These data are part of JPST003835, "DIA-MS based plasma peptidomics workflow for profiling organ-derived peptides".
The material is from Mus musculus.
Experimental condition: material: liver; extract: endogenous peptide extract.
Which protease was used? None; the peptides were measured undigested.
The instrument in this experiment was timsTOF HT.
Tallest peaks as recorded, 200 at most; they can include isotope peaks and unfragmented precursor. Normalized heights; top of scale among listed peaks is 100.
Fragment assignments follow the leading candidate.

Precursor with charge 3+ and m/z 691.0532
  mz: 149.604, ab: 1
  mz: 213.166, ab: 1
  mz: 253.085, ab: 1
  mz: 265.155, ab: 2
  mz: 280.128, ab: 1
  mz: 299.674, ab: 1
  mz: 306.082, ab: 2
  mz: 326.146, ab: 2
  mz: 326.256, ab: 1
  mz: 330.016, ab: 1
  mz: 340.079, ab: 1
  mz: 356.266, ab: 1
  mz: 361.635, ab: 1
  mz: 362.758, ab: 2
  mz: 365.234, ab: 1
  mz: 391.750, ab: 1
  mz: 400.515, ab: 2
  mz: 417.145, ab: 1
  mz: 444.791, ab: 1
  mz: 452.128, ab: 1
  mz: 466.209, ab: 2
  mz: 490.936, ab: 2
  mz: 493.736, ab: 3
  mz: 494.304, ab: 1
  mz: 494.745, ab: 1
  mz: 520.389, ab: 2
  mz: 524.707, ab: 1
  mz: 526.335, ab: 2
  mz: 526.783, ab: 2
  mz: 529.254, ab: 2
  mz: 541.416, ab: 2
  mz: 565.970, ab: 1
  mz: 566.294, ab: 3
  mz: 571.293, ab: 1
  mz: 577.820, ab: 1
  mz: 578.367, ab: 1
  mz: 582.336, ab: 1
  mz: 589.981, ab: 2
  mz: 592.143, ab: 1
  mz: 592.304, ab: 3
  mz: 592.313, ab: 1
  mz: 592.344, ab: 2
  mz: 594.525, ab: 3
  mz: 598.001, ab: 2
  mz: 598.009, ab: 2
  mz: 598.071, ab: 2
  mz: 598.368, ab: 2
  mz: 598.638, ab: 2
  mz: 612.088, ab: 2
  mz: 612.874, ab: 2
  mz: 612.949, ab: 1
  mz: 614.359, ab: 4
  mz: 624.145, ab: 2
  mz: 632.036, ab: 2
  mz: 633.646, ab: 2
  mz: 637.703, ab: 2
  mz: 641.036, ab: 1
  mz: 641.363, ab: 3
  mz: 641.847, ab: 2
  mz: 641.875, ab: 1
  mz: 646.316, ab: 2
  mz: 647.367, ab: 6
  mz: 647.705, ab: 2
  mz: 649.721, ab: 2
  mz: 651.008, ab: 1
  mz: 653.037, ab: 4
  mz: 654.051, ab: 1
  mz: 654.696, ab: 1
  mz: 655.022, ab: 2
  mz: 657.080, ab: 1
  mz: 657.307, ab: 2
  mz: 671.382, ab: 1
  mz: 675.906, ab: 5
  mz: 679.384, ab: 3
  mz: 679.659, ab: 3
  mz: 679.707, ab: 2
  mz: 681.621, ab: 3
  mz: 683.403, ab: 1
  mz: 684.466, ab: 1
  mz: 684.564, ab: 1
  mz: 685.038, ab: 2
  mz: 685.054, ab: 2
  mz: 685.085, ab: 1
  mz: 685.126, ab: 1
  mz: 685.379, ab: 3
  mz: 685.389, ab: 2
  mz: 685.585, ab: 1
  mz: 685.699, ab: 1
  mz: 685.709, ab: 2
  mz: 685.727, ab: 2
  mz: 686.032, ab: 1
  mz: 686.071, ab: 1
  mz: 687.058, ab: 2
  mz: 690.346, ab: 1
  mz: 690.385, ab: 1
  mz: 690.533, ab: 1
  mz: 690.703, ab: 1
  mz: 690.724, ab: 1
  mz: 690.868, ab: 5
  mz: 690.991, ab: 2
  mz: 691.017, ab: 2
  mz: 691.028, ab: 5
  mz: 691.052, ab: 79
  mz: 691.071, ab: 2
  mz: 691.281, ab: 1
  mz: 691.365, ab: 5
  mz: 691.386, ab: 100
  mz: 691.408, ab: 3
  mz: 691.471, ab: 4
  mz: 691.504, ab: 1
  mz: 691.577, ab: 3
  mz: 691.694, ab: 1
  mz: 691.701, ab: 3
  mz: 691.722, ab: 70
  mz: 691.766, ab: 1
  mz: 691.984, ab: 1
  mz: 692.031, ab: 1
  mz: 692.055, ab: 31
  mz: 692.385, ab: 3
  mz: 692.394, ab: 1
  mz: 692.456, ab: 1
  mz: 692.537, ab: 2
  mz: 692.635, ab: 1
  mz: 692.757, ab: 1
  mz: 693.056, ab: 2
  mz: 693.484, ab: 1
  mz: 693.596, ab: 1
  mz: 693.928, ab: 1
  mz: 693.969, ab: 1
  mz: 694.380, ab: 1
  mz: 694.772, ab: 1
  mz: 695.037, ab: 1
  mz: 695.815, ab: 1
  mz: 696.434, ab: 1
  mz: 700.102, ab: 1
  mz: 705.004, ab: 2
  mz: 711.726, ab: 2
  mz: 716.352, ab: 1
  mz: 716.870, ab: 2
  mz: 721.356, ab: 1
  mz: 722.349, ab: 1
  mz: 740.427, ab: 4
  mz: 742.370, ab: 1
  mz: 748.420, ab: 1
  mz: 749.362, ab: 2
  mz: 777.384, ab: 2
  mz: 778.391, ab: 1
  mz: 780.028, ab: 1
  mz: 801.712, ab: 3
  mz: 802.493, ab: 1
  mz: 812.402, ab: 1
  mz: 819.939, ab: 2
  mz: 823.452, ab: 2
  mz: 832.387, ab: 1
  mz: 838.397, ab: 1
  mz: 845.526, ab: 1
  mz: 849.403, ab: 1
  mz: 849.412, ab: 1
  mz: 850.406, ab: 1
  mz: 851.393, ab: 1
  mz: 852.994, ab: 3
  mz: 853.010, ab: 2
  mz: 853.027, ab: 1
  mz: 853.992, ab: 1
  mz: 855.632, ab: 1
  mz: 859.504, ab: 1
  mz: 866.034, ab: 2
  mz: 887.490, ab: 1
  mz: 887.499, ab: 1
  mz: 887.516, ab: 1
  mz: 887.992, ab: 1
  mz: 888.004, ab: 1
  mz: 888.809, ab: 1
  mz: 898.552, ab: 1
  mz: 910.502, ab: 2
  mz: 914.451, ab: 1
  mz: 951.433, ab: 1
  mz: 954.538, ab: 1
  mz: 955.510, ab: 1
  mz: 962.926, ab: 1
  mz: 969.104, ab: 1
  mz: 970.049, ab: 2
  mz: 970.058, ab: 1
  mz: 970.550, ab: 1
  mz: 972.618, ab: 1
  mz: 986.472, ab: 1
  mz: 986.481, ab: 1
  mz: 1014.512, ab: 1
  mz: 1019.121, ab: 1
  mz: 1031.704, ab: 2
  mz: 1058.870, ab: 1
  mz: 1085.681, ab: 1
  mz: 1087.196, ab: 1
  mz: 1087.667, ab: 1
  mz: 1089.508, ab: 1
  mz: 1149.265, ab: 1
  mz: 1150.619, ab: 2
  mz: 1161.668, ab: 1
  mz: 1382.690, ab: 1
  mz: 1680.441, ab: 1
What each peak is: 280.13 [y2]; 592.30 [y5]; 721.36 [y6]; 849.40 [y7]; 986.47 [y8]; 493.74 [y8^2]; 529.25 [y9^2]; 716.87 [y12^2]; 526.34 [b5]; 1085.68 [b10]; 675.91 [b12^2]; 740.43 [b13^2]; 852.99 [b15^2]; 970.05 [b17^2]; 832.39 [y7-17]; 887.50 [b16-18^2]; 685.04 [parent-18^3]; 685.38 [parent-17^3]; 691.05 [parent^3]; 888.00 [b16-18^2+i]; 970.55 [b17^2+i]
Candidate: [Acetyl]-AGKKVLIVYAHQEPKSFN
Posterior probability: 99%
Elemental formula: C96H151N25O26; Explained intensity: 21%; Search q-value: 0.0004; Protein match: Ribosyldihydronicotinamide dehydrogenase [quinone] (Nqo2, Q9JI75); Protein's organism: Mus musculus